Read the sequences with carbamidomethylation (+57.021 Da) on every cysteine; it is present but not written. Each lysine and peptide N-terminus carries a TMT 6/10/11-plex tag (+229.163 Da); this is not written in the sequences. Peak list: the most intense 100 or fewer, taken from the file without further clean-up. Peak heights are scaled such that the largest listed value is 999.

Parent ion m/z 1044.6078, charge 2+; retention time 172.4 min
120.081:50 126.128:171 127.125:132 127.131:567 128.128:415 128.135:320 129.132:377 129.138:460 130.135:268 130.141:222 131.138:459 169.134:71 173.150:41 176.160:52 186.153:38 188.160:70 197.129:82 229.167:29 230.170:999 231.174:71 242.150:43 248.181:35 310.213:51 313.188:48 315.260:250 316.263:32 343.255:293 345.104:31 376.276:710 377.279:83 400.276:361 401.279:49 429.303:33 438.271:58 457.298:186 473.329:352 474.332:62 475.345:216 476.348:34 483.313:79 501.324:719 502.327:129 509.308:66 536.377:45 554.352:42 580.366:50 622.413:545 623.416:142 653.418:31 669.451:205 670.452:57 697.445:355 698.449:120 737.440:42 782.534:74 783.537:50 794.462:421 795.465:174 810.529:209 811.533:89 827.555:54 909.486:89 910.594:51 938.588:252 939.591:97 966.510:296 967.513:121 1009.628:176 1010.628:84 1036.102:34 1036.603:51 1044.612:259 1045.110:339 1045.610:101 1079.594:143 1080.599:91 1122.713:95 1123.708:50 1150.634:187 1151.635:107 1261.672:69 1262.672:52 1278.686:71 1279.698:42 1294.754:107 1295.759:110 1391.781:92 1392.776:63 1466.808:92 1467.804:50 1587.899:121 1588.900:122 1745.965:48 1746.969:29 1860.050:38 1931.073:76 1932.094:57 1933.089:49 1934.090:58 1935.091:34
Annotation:
120.081: F immonium
126.128: reporter ion
127.125: reporter ion
127.131: reporter ion
128.128: reporter ion
128.135: reporter ion
129.132: reporter ion
129.138: reporter ion
130.135: reporter ion
130.141: reporter ion
131.138: reporter ion
169.134: int. PV-CO
197.129: int. PV
230.170: whole tag
231.174: whole tag isotope
242.150: int. LQ
310.213: int. PVL
313.188: int. LQA
315.260: a1
316.263: a1 isotope
343.255: b1
345.104: int. GDGD
376.276: y1
377.279: y1 isotope
400.276: b2
401.279: b2 isotope
438.271: int. PVLQ
473.329: a3
474.332: a3 isotope
475.345: y2
476.348: y2 isotope
483.313: b3-H2O
501.324: b3
502.327: b3 isotope
509.308: int. PVLQA
580.366: b4-H2O
622.413: y3
623.416: y3 isotope
669.451: a5
670.452: a5 isotope
697.445: b5
698.449: b5 isotope
737.440: y4
782.534: a6
783.537: a6 isotope
794.462: y5
795.465: y5 isotope
810.529: b6
811.533: b6 isotope
909.486: y6
910.594: a7
938.588: b7
939.591: b7 isotope
966.510: y7
967.513: y7 isotope
1009.628: b8
1010.628: b8 isotope
1036.102: prec-NH3++
1036.603: prec-NH3++ isotope
1044.612: prec++
1045.110: prec++ isotope
1045.610: prec++ 2nd isotope
1079.594: y8
1080.599: y8 isotope
1122.713: b9
1123.708: b9 isotope
1150.634: y9
1151.635: y9 isotope
1261.672: y10-NH3
1262.672: y10-NH3 isotope
1278.686: y10
1279.698: y10 isotope
1294.754: b11
1295.759: b11 isotope
1391.781: y11
1392.776: y11 isotope
1466.808: b13
1467.804: b13 isotope
1587.899: y13
1588.900: y13 isotope
1745.965: y15
1746.969: y15 isotope
Top candidate: LGTPVLQALGDGDFVK
Estimated probability: 0.99
Next best: none in contention
Mods: only the fixed ones | Mass error: -1.0 ppm | Intensity explained: 94% | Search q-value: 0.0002 | From protein: Phosphoenolpyruvate carboxykinase [GTP], mitochondrial (PCK2, Q16822) | Precursor neutral mass: 2087.201 Da | Stretches of unproven order: P4-V5

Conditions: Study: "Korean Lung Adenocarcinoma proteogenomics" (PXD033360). Species of origin: Homo sapiens. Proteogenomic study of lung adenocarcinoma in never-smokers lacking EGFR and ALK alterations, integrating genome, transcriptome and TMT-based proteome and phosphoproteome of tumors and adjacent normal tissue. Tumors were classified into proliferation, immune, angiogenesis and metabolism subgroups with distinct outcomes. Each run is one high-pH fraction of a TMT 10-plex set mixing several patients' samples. Recorded for this sample: material: lung tissue; clinical group: never-smoker lung adenocarcinoma without EGFR or ALK alteration; extract: tryptic peptides, high-pH reversed-phase fraction, global proteome; fraction: 13. The proteins were cleaved with trypsin. Tandem mass spectra were obtained on Q Exactive by means of HCD fragmentation.